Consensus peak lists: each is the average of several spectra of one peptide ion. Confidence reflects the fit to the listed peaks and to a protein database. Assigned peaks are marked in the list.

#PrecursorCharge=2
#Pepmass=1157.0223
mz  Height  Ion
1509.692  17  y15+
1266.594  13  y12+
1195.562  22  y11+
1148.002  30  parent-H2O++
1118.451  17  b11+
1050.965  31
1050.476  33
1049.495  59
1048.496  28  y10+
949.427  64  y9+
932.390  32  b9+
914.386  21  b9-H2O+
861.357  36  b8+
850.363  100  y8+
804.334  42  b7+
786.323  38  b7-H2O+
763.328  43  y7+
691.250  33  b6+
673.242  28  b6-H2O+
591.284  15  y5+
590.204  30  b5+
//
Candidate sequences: {"EEAMETLGADAFVVSGDANQMK": 0.99}
Intensity explained: 83%
Backbone bonds with an ion: 12 of 21
Order not fixed by the main ion series: E1-E5, G16-D17, A18-K22

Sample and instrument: The sample derives from Zea mays. For these spectra the fragmentation method was CID.